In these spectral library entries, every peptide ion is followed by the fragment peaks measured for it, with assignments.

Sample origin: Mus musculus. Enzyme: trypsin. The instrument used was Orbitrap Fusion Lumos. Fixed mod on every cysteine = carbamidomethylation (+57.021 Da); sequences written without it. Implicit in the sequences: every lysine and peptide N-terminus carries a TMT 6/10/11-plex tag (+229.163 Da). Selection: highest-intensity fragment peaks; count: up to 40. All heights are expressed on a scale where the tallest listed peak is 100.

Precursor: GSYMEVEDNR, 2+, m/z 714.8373
157.072 3
158.093 8 y1-NH3
175.119 24 y1
188.160 4
212.103 3
230.171 20 tag ion
238.083 4
254.125 3
255.109 9
259.197 4 a1
261.091 4 internal-ME
272.136 31 y2-NH3
287.192 8 b1
289.163 100 y2
346.230 7 a2
370.137 3
374.225 13 b2
387.163 4 y3-NH3
404.190 8 y3
509.293 12 a3
537.288 25 b3
632.302 9 y5
640.334 8 a4
668.329 24 b4
706.326 3 parent-NH3++
769.377 14 a5
797.372 50 b5
868.445 4 a6
892.385 4 y7
896.440 10 b6
1025.483 6 b7
1055.448 3 y8
1140.510 14 b8
1199.501 4
1253.518 3
1254.522 4
1256.526 3
1270.539 7
1271.540 17
1274.548 10
Match probability: 99%

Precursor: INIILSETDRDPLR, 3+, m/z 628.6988
155.082 5
158.093 6 y1-NH3
175.119 62 y1
183.150 8 internal-PL-CO
200.140 6 internal-NI-CO
211.145 5 internal-PL
227.103 4
228.135 9 internal-NI
230.171 36 tag ion
248.181 5
272.136 6 internal-DR
315.260 9 a1
328.697 12 y5++
343.255 12 b1
367.246 6 y3-H2O
368.230 9 y3-NH3
376.277 10
385.257 100 y3
457.298 36 b2
458.282 9
489.361 8
500.284 4 y4
542.388 17 a3
570.383 42 b3
683.467 20 b4
692.906 4 b10++
699.389 5
714.426 13
750.419 32 b11++
796.551 7 b5
817.370 5
841.490 5
925.485 4
926.488 5
1028.503 4
1071.508 8 y9-NH3
1157.581 7
1184.593 5 y10-NH3
1342.702 6
1345.711 5
Match probability: 99%

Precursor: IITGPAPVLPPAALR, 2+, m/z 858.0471
120.081 21
136.076 7
158.093 5 y1-NH3
159.092 10
169.098 4 internal-PA
169.134 5 internal-PV-CO
175.119 18 y1
186.153 4
188.160 7
197.129 5 internal-PV
199.108 4
230.171 100 tag ion
240.135 4 internal-PAA
248.181 64
266.151 7 internal-PAP
301.245 4
315.260 29 a1
329.239 3
337.188 7 internal-PPAA
343.255 44 b1
376.276 16
428.344 4 a2
447.313 4
450.272 5 internal-PPAAL
456.339 18 b2
467.298 4 y9++
557.387 11 b3
564.351 10
607.357 14 y6-NH3
614.408 10 b4
624.384 17 y6
782.498 12 b6
933.588 8 y9
978.620 6 b8
1101.677 8 y11
1158.699 12 y12
1259.747 13 y13
1372.829 11 y14
1557.950 8
1560.963 6
Match probability: 99%

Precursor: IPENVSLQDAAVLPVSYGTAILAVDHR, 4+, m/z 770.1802
120.081 9
136.076 9 imm(Y)
169.134 33 internal-PV-CO
173.129 17
175.119 29 y1
197.129 20 internal-PV
211.145 8 internal-LP
230.171 37 tag ion
242.150 12 internal-LQ
244.093 16 internal-EN
248.181 12
258.109 23 internal-DAA
266.151 12 internal-PVS-H2O
284.161 10 internal-PVS
312.178 100 y2
315.130 11 internal-QDA
315.260 18 a1
341.146 11 internal-PEN
343.255 77 b1
357.178 17 internal-LQD
376.277 11
391.735 9
417.733 10
433.297 9
473.330 9
569.350 31 b3
597.311 13 y5
683.393 70 b4
710.395 17 y6
749.429 9
755.467 8
782.462 27 b5
823.479 8 y7
851.482 26 b6-H2O
869.493 27 b6
1052.585 20 y10
1302.684 15 y12
1303.683 18 y12 iso1
1498.802 14 y14
1499.805 28
Match probability: 99%

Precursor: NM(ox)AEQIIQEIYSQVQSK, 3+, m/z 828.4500
136.076 21 imm(Y)
178.301 10
216.098 12 internal-SQ
230.114 7 internal-EQ-CO
230.171 38 tag ion
240.099 14 internal-EQ-H2O
241.082 9
242.150 16 internal-QI
258.109 37 internal-EQ
344.214 10 b1
346.169 21
354.682 8
371.193 17 internal-EQI
376.277 39 y1
410.198 24
463.309 62 y2
466.740 22
491.250 13 b2
562.287 19 b3
573.357 8 y3-H2O
574.341 11 y3-NH3
591.368 58 y3
627.331 13 b4-CH4SO
652.335 8
690.436 37 y4
691.330 33 b4
755.390 40 b5-CH4SO
791.393 7 a5
801.468 8 y5-NH3
818.495 12 y5
819.388 100 b5
868.474 28 b6-CH4SO
904.479 8 a6
905.527 20 y6
932.472 70 b6
981.557 18 b7-CH4SO
1045.557 33 b7
1068.590 20 y7
1109.618 7 b8-CH4SO
1238.657 10 b9-CH4SO
Match probability: 99%